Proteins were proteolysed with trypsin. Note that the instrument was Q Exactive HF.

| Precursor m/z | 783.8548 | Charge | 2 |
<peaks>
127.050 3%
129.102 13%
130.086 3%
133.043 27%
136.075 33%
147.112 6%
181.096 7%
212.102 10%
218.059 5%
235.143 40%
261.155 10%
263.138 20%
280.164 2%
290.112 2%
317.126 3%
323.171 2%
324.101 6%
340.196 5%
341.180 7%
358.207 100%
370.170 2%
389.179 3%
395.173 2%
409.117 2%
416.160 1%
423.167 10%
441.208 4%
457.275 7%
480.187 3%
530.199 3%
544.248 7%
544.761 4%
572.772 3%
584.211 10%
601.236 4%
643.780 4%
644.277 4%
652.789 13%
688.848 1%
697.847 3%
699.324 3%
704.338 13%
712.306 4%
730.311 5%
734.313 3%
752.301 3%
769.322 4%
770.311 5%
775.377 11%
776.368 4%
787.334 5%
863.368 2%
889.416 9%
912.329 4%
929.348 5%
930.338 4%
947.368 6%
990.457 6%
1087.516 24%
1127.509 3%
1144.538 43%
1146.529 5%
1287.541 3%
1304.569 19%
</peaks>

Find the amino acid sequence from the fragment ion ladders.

Neutral mass 1565.695 Da (precursor m/z 783.8548, 2+).

Here is the y series, read from the C-terminus and starting from water plus a proton (19.018):
y1 147.112: +128.094 = K
y2 261.155: +114.043 = N
y3 358.207: +97.052 = P
y4 457.275: +99.068 = V
y6 704.338: +247.063 = a gap that fits C(+57.02) + S (order open)
y7 775.377: +71.039 = A
y8 889.416: +114.039 = N
y9 990.457: +101.041 = T
y10 1087.516: +97.059 = P
y11 1144.538: +57.022 = G
y12 1304.569: +160.031 = C(+57.02)
Final y -> MH+: 262.13 = a gap that fits V + Y (order open)

b series from the N-terminal end, starting value H+ (1.007):
b2 263.138: +262.131 = a gap that fits V + Y (order open)
b3 423.167: +160.029 = C(+57.02)
b4 480.187: +57.020 = G
b(n) 863.368: +383.181 = a gap, not read here

Combined: <262.131>C[+57.0215]GPTNA<247.063>VPNK. These steps give only the mass of each gap.

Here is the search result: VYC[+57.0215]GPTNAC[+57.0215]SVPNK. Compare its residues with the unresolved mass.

The gap of 262.131 is VY, calculated 262.132.
The gap of 247.063 is C[+57.0215]S, calculated 247.063.
Its calculated mass is 1565.697 Da, and the precursor gives 1565.695.

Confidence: 99%
Identified fragments: y1 at 147.112, y2 at 261.155, y3 at 358.207, y4 at 457.275, y6 at 704.338, y7 at 775.377, y8 at 889.416, y9 at 990.457, y10 at 1087.516, y11 at 1144.538, y11(2+) at 572.772, y12 at 1304.569, y12(2+) at 652.789, y13(2+) at 734.313, b2 at 263.138, b3 at 423.167, b4 at 480.187, b8 at 863.368, y1-H2O at 129.102, y1-NH3 at 130.086, y3-H2O at 340.196, y3-NH3 at 341.180, y11-NH3 at 1127.509, y12-NH3 at 1287.541, y12-H2O(2+) at 643.780, y12-NH3(2+) at 644.277, a2 at 235.143, a3 at 395.173, internal PN at 212.102, internal C[+57.0215]G at 218.059, internal YC[+57.0215] at 324.101, internal GPTN at 370.170, internal C[+57.0215]GPT at 416.160, imm. C(cam) at 133.043, imm. Y at 136.075